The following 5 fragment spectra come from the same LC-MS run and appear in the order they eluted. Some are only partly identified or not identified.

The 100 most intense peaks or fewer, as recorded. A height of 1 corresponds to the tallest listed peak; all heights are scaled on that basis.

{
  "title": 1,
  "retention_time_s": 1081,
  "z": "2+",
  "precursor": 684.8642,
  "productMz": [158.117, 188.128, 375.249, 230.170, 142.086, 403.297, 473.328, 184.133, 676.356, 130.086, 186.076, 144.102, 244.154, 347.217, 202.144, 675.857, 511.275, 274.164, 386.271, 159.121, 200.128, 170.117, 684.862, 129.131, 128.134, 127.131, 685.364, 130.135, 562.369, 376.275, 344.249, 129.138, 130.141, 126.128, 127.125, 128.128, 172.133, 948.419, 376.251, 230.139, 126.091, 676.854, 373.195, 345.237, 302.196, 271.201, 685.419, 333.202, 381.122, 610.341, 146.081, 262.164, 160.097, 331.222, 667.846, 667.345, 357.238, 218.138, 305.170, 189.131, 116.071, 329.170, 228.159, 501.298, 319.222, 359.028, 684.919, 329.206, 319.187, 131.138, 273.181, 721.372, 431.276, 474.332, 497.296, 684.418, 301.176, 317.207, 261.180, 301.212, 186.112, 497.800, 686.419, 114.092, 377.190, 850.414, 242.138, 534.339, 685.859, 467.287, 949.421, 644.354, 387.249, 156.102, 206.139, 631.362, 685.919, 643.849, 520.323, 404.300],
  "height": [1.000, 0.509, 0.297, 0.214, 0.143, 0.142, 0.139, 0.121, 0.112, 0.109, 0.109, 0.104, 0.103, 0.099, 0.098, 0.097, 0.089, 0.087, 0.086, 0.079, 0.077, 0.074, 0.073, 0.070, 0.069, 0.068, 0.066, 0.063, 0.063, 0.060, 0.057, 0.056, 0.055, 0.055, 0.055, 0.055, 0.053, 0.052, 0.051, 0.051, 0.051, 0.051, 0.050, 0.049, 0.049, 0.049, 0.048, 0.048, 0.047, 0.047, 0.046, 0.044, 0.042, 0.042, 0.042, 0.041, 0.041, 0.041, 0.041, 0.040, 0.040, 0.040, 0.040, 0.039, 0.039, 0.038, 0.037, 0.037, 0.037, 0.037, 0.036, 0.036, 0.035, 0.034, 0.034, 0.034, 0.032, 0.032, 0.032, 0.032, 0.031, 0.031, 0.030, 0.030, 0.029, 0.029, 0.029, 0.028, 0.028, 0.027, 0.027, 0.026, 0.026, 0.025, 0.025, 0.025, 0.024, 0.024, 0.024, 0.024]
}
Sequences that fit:
* (tmt)-RDEEVPK(tmt) with a calcium ion in place of two protons (+37.947 Da) (unlocalised), probability 40%
Observed mass: 1367.714 Da
Peak identities:
| m/z | ion |
|---|---|
| 376.275 | y1 |
| 473.328 | y2 |
| 386.271 | b1 |
| 501.298 | b2 |
| 721.372 | y4-H2O |
| 850.414 | y5-H2O |
| 675.857 | precursor-H2O++ |
| 676.356 | precursor-NH3++ |
| 684.862 | precursor++ |
| 230.170 | whole tag |
| 126.128 | tag reporter |
| 127.125 | tag reporter |
| 127.131 | tag reporter |
| 128.128 | tag reporter |
| 128.134 | tag reporter |
| 129.131 | tag reporter |
| 129.138 | tag reporter |
| 130.135 | tag reporter |
| 130.141 | tag reporter |
| 131.138 | tag reporter |
| 474.332 | y2 isotope |
| 676.854 | precursor-NH3++ isotope |
| 685.364 | precursor++ isotope |

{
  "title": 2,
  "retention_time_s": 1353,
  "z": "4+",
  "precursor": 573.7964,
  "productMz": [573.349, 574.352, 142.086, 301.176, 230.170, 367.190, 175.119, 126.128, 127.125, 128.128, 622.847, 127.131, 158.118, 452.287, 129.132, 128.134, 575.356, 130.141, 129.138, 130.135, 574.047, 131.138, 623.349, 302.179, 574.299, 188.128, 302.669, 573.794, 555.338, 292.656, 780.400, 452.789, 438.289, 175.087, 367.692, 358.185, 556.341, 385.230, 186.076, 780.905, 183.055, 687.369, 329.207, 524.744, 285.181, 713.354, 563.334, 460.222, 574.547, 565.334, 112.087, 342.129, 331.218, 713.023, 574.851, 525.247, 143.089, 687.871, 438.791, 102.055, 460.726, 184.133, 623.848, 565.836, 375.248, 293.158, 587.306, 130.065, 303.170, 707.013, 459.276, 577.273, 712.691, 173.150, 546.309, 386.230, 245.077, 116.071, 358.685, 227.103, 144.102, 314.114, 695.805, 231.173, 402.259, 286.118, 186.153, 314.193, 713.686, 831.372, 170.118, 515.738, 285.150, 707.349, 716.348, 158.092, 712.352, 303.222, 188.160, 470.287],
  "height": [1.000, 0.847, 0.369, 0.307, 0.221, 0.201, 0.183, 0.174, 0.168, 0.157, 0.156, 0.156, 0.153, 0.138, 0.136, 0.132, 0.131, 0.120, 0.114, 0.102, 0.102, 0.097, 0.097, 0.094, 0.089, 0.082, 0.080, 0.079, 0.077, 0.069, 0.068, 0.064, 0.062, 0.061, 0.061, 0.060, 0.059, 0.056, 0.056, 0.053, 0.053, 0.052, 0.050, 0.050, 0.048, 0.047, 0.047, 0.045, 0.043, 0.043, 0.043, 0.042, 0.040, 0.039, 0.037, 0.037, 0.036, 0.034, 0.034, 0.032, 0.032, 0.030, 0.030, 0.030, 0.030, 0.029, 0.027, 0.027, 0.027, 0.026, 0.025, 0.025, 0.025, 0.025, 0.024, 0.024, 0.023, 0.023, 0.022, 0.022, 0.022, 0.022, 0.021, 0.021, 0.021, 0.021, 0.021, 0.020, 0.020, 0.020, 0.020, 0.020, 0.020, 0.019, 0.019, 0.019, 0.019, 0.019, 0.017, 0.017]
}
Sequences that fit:
* (tmt)-TQSK(tmt)PEDEADEW(ox)ARR, probability 90%
PTMs: a TMT 6/10/11-plex tag on the N-terminus, a TMT 6/10/11-plex tag on K4 and oxidation on W12 | Error: +0.7 ppm | Observed mass: 2291.156 Da
Peak identities:
| m/z | ion |
|---|---|
| 175.119 | y1 |
| 402.259 | y3 |
| 302.669 | y4++ |
| 367.190 | y5++ |
| 460.222 | y7++ |
| 524.744 | y8++ |
| 331.218 | b1 |
| 459.276 | b2 |
| 546.309 | b3 |
| 452.287 | b4++ |
| 565.334 | b6++ |
| 622.847 | b7++ |
| 687.369 | b8++ |
| 780.400 | b10++ |
| 158.092 | y1-NH3 |
| 314.193 | y2-NH3 |
| 385.230 | y3-NH3 |
| 587.306 | y4-NH3 |
| 716.348 | y5-NH3 |
| 358.185 | y5-H2O++ |
| 831.372 | y6-NH3 |
| 515.738 | y8-H2O++ |
| 303.222 | a1 |
| 573.794 | precursor++++ |
| 342.129 | internal PED |
| 102.055 | immonium E |
| 112.087 | immonium R-NH3 |
| 230.170 | whole tag |
| 126.128 | tag reporter |
| 127.125 | tag reporter |
| 127.131 | tag reporter |
| 128.128 | tag reporter |
| 128.134 | tag reporter |
| 129.132 | tag reporter |
| 129.138 | tag reporter |
| 130.135 | tag reporter |
| 130.141 | tag reporter |
| 131.138 | tag reporter |
| 231.173 | whole tag isotope |
| 303.170 | y4++ isotope |
| 358.685 | y5-H2O++ isotope |
| 367.692 | y5++ isotope |
| 386.230 | y3-NH3 isotope |
| 452.789 | b4++ isotope |
| 460.726 | y7++ isotope |
| 525.247 | y8++ isotope |
| 565.836 | b6++ isotope |
| 574.047 | precursor++++ isotope |
| 574.299 | precursor++++ 2nd isotope |
| 574.547 | precursor++++ 3rd isotope |
| 623.349 | b7++ isotope |
| 623.848 | b7++ 2nd isotope |
| 687.871 | b8++ isotope |
| 780.905 | b10++ isotope |

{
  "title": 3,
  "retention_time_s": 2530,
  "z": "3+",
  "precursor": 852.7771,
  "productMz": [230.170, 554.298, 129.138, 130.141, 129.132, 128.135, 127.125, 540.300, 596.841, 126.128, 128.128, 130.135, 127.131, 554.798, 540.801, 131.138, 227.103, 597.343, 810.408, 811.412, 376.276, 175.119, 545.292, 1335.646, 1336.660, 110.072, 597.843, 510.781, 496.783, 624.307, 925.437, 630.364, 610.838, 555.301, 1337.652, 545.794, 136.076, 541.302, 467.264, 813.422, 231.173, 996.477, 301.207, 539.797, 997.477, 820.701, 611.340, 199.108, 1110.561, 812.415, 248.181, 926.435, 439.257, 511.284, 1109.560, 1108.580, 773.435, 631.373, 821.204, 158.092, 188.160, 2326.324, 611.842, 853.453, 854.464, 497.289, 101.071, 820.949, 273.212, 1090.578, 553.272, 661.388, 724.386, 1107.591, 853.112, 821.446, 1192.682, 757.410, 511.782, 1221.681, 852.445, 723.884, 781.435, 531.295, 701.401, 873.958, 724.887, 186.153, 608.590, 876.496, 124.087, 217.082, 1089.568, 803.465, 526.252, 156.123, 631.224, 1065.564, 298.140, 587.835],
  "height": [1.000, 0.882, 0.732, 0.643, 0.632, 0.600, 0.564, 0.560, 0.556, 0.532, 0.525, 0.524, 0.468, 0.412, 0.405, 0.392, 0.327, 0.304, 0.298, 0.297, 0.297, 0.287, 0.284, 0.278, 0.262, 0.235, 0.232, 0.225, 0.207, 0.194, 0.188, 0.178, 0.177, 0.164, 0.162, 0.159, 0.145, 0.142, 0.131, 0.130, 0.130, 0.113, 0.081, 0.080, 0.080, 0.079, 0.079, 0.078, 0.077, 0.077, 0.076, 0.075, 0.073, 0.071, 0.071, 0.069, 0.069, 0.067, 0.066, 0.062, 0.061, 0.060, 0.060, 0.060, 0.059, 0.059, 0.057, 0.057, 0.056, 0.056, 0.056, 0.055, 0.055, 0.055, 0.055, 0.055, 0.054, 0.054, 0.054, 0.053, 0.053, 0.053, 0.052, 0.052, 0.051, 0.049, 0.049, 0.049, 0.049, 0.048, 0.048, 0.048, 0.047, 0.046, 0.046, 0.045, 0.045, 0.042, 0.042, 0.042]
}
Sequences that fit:
* (tmt)-C(cam)K(tmt)EGSSIPELADSVAYQSR isolated at M+1, probability 99%
PTMs: a TMT 6/10/11-plex tag on the N-terminus, carbamidomethylation on C1 and a TMT 6/10/11-plex tag on K2 | Observed mass: 2555.309 Da (M+1 peak)
Peak identities:
| m/z | ion |
|---|---|
| 175.119 | y1 |
| 553.272 | y4 |
| 624.307 | y5 |
| 810.408 | y7 |
| 925.437 | y8 |
| 996.477 | y9 |
| 1109.560 | y10 |
| 1335.646 | y12 |
| 876.496 | b3 |
| 467.264 | b4++ |
| 510.781 | b5++ |
| 1107.591 | b6 |
| 554.298 | b6++ |
| 610.838 | b7++ |
| 723.884 | b9++ |
| 158.092 | y1-NH3 |
| 1089.568 | b6-H2O |
| 545.292 | b6-H2O++ |
| 852.445 | precursor+++ |
| 526.252 | internal PELAD |
| 101.071 | immonium Q |
| 136.076 | immonium Y |
| 230.170 | whole tag |
| 126.128 | tag reporter |
| 127.125 | tag reporter |
| 127.131 | tag reporter |
| 128.128 | tag reporter |
| 128.135 | tag reporter |
| 129.132 | tag reporter |
| 129.138 | tag reporter |
| 130.135 | tag reporter |
| 130.141 | tag reporter |
| 131.138 | tag reporter |
| 231.173 | whole tag isotope |
| 511.284 | b5++ isotope |
| 511.782 | b5++ 2nd isotope |
| 545.794 | b6-H2O++ isotope |
| 554.798 | b6++ isotope |
| 555.301 | b6++ 2nd isotope |
| 611.340 | b7++ isotope |
| 611.842 | b7++ 2nd isotope |
| 724.386 | b9++ isotope |
| 724.887 | b9++ 2nd isotope |
| 811.412 | y7 isotope |
| 812.415 | y7 2nd isotope |
| 926.435 | y8 isotope |
| 997.477 | y9 isotope |
| 1090.578 | b6-H2O isotope |
| 1110.561 | y10 isotope |
| 1336.660 | y12 isotope |
| 1337.652 | y12 2nd isotope |

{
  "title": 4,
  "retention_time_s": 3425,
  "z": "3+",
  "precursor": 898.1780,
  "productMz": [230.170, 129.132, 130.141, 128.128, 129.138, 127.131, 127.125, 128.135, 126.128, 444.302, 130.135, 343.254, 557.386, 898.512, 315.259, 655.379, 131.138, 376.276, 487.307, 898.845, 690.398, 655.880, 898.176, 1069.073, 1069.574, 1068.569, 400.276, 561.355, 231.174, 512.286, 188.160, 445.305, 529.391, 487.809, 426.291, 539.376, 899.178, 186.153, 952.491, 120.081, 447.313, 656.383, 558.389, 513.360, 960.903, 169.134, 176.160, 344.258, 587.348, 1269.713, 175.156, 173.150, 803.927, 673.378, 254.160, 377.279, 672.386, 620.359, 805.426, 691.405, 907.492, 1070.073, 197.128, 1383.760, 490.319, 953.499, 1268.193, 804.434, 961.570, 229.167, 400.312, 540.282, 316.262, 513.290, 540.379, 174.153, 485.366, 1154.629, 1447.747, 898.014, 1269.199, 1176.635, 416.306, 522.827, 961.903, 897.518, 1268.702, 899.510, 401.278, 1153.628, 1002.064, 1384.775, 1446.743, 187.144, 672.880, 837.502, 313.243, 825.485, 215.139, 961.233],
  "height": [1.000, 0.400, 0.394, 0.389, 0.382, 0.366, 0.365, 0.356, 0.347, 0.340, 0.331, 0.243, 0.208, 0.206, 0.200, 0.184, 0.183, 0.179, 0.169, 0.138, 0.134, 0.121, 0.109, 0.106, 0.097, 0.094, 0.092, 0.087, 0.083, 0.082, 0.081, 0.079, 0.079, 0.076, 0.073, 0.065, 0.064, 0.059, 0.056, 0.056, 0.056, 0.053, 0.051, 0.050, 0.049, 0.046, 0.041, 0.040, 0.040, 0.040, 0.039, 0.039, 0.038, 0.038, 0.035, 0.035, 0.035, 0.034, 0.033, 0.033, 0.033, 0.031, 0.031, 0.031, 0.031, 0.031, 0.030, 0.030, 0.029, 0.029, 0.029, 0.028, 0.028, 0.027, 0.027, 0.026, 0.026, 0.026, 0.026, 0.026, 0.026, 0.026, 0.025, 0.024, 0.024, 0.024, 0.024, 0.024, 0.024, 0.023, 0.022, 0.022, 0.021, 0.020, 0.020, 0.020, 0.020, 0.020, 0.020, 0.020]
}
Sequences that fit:
* (tmt)-ITLPVD(-h2o)FVTADK(tmt)FDENAK(tmt), probability 65%
* (tmt)-ITLPVDFVTAD(-h2o)K(tmt)FDENAK(tmt), probability 15%
* (tmt)-ITLPVDFVT(-h2o)ADK(tmt)FDENAK(tmt), probability 10%
The site of the modification is ambiguous.
Observed mass: 2691.512 Da
Peak identities (first sequence):
| m/z | ion |
|---|---|
| 376.276 | y1 |
| 447.313 | y2 |
| 561.355 | y3 |
| 690.398 | y4 |
| 805.426 | y5 |
| 952.491 | y6 |
| 655.379 | y7++ |
| 1068.569 | y15++ |
| 343.254 | b1 |
| 444.302 | b2 |
| 557.386 | b3 |
| 1383.760 | b11 |
| 1002.064 | b14++ |
| 672.386 | y4-H2O |
| 673.378 | y4-NH3 |
| 426.291 | b2-H2O |
| 539.376 | b3-H2O |
| 315.259 | a1 |
| 416.306 | a2 |
| 529.391 | a3 |
| 898.176 | precursor+++ |
| 169.134 | internal PV-CO |
| 187.144 | internal TL-CO |
| 197.128 | internal PV |
| 215.139 | internal TL |
| 540.282 | internal PVD(-h2o)FV |
| 620.359 | internal DK(tmt)F |
| 120.081 | immonium F |
| 230.170 | whole tag |
| 126.128 | tag reporter |
| 127.125 | tag reporter |
| 127.131 | tag reporter |
| 128.128 | tag reporter |
| 128.135 | tag reporter |
| 129.132 | tag reporter |
| 129.138 | tag reporter |
| 130.135 | tag reporter |
| 130.141 | tag reporter |
| 131.138 | tag reporter |
| 231.174 | whole tag isotope |
| 316.262 | a1 isotope |
| 344.258 | b1 isotope |
| 377.279 | y1 isotope |
| 445.305 | b2 isotope |
| 540.379 | b3-H2O isotope |
| 558.389 | b3 isotope |
| 655.880 | y7++ isotope |
| 656.383 | y7++ 2nd isotope |
| 691.405 | y4 isotope |
| 898.512 | precursor+++ isotope |
| 898.845 | precursor+++ 2nd isotope |
| 899.178 | precursor+++ 3rd isotope |
| 953.499 | y6 isotope |
| 1069.073 | y15++ isotope |
| 1069.574 | y15++ 2nd isotope |
| 1070.073 | y15++ 3rd isotope |
| 1384.775 | b11 isotope |

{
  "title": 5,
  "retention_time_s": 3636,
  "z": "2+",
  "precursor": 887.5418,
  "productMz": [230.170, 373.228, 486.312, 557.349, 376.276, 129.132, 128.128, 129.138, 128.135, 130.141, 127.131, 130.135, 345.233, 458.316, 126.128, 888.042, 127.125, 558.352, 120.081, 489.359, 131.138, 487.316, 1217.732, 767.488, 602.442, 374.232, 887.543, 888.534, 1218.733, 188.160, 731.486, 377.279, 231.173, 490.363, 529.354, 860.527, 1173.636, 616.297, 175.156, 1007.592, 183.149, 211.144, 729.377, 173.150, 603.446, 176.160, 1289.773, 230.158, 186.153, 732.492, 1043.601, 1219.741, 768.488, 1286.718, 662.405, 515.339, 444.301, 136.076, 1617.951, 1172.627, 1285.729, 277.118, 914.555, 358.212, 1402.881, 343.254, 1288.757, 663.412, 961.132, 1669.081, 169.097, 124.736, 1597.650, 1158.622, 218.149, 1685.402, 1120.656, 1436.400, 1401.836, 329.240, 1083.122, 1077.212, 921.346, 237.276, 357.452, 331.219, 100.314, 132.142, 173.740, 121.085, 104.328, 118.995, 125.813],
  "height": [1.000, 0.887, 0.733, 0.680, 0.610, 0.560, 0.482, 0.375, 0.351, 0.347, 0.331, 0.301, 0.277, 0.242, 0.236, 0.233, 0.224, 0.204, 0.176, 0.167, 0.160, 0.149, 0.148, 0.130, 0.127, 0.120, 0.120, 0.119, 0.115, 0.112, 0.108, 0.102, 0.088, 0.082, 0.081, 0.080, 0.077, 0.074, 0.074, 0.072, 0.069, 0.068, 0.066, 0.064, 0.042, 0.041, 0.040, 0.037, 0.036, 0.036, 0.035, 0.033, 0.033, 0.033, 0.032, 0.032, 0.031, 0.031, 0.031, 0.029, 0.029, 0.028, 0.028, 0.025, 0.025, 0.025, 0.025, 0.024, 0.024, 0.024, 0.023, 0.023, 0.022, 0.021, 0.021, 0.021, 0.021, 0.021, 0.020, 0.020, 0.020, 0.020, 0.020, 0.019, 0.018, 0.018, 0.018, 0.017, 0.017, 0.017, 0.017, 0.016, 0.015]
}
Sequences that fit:
* (tmt)-E(me)LAPLFEELIK(tmt), probability 90%
PTMs: a TMT 6/10/11-plex tag on the N-terminus, methylation on E1 and a TMT 6/10/11-plex tag on K11 | Error: -0.2 ppm | Observed mass: 1773.069 Da
Peak identities:
| m/z | ion |
|---|---|
| 376.276 | y1 |
| 489.359 | y2 |
| 602.442 | y3 |
| 731.486 | y4 |
| 860.527 | y5 |
| 1007.592 | y6 |
| 1217.732 | y8 |
| 1288.757 | y9 |
| 373.228 | b1 |
| 486.312 | b2 |
| 557.349 | b3 |
| 767.488 | b5 |
| 914.555 | b6 |
| 1043.601 | b7 |
| 1172.627 | b8 |
| 1285.729 | b9 |
| 345.233 | a1 |
| 458.316 | a2 |
| 529.354 | a3 |
| 887.543 | precursor++ |
| 169.097 | internal AP |
| 183.149 | internal PL-CO |
| 211.144 | internal PL |
| 277.118 | internal FE |
| 358.212 | internal PLF |
| 616.297 | internal PLFEE |
| 729.377 | internal PLFEEL |
| 120.081 | immonium F |
| 230.170 | whole tag |
| 126.128 | tag reporter |
| 127.125 | tag reporter |
| 127.131 | tag reporter |
| 128.128 | tag reporter |
| 128.135 | tag reporter |
| 129.132 | tag reporter |
| 129.138 | tag reporter |
| 130.135 | tag reporter |
| 130.141 | tag reporter |
| 131.138 | tag reporter |
| 121.085 | immonium F isotope |
| 132.142 | tag reporter isotope |
| 231.173 | whole tag isotope |
| 374.232 | b1 isotope |
| 377.279 | y1 isotope |
| 487.316 | b2 isotope |
| 490.363 | y2 isotope |
| 558.352 | b3 isotope |
| 603.446 | y3 isotope |
| 732.492 | y4 isotope |
| 768.488 | b5 isotope |
| 888.042 | precursor++ isotope |
| 1218.733 | y8 isotope |
| 1219.741 | y8 2nd isotope |

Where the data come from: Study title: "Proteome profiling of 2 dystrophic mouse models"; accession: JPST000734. Derived from Mus musculus. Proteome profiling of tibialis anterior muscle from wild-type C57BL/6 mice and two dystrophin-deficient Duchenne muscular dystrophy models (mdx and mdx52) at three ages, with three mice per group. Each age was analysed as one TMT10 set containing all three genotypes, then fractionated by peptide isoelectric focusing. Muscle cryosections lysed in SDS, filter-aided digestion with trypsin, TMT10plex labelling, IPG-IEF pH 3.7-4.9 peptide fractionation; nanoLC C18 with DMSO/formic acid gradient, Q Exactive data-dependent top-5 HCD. Sample details: strain: C57BL/6 background; material: tibialis anterior muscle; health: mixed: healthy and Duchenne muscular dystrophy models; multiplexed genotypes: wild type, mdx, mdx52 (3 mice each); fraction: IEF fraction 58. The digesting enzyme was trypsin. Peptides were fragmented with HCD and the spectra were recorded on Q Exactive.